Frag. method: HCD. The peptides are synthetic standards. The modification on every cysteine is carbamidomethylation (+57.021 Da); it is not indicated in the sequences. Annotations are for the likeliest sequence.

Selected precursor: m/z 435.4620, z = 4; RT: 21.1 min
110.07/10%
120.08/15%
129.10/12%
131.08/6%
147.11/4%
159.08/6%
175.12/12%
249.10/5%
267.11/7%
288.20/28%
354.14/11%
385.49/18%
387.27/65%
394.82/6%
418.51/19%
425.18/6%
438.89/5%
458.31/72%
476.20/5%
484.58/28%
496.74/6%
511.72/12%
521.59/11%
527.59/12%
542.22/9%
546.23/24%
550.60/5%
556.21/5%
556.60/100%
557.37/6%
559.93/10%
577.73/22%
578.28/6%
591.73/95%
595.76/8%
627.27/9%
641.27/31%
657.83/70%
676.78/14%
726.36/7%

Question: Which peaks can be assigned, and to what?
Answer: 175.12 is y1 +R, 288.20 is y2 +L, 387.27 is y3 +V, 458.31 is y4 +A, 557.37 is y5 +V, 657.83 is y11^2, 438.89 is y11^3, 726.36 is y12^2 +H, 484.58 is y12^3, 527.59 is y13^3 +E, 556.60 is y14^3 +S, 159.08 is b2 +AS, 425.18 is b4 +EH, 511.72 is b9^2, 591.73 is b10^2 +C, 394.82 is b10^3, 641.27 is b11^2 +V, 676.78 is b12^2 +A, 131.08 is a2, 249.10 is internal EH-18, 267.11 is internal EH, 354.14 is internal SEH, 110.07 is immonium H

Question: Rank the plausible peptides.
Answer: ASEHPDRNDCVAVLR, probability 0.99

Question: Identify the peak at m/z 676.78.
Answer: m/z 676.78 = b12^2; the first 12 residues (ASEHPDRNDCVA), charge 2+.

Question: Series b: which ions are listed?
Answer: b2, b4, b9, b10, b11 and b12.

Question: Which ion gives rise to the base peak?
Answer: Identity of m/z 556.60: y14^3 - the last 14 residues (SEHPDRNDCVAVLR), charge 3+.